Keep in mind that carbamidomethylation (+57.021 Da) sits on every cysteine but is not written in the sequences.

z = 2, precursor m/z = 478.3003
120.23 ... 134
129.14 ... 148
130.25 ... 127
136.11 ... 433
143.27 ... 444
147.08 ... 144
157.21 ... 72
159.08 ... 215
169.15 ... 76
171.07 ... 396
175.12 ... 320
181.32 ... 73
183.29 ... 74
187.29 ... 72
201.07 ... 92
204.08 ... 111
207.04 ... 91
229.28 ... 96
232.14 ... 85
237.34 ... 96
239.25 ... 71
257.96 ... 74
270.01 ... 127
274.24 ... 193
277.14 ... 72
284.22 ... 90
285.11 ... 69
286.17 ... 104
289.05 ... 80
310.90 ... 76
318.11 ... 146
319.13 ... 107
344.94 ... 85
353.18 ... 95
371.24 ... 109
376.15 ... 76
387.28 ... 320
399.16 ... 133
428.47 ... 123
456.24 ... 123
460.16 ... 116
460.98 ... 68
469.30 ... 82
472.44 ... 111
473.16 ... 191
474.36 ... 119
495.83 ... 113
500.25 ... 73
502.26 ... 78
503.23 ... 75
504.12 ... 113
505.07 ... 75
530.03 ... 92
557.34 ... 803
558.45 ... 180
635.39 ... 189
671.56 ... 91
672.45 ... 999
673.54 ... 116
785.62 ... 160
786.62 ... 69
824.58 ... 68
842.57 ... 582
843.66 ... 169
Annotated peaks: y1 +R 175.12; y2 +V 274.24; y3 +I 387.28; y4 +L 500.25; y5 +G 557.34; y6 +D 672.45; y7 +L 785.62; y8 +G 842.57; b2 +LG 171.07; b3 +L 284.22; b4 +D 399.16; b5 +G 456.24; y1-H2O 157.21; y8-H2O 824.58; a2 143.27; a4 371.24; prec-H2O^2 469.30; y5+i 558.45; y6+i 673.54; y7+i 786.62; y8+i 843.66
Likeliest peptide: LGLDGLIVR - 99%
Chemical formula: C43H78N12O12
Error: -0.2 ppm
Intensity explained: 53%
Cleavages seen: 8 of 8
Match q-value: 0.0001
Observed mass: 954.586 Da

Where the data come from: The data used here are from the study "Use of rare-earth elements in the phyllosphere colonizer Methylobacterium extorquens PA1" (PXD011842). The sample derives from Methylorubrum extorquens PA1. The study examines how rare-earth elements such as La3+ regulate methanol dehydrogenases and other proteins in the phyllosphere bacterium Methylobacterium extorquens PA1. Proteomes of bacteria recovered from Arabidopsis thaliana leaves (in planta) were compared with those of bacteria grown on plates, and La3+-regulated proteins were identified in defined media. The sample: strain: PA1; material: bacterial cells; setting: in planta (Arabidopsis thaliana phyllosphere). Digested with trypsin. Spectra were acquired by HCD fragmentation; the instrument was Orbitrap Fusion. Fragment tolerance: 0.5 m/z.